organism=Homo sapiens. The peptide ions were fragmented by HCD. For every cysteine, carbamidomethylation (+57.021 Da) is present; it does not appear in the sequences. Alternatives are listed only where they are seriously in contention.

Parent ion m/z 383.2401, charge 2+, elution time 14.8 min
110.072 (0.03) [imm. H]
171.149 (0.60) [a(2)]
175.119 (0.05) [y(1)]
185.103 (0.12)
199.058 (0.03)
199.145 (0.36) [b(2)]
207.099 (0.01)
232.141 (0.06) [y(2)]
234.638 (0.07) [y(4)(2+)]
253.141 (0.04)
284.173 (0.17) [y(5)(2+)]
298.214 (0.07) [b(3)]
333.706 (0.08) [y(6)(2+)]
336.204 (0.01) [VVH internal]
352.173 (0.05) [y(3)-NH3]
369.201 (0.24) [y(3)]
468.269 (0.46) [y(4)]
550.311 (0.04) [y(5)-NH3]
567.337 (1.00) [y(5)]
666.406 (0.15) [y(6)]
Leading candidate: VVVVHGR
Estimated confidence: 99%
Alternatives: none in contention
Modified residues: none | Chemical formula: C34H60N12O8 | Precursor error: -0.1 ppm | Matched intensity: 95% | Backbone bonds with an ion: 6 of 6 | Species: Homo sapiens | Residues whose order the peaks leave open: none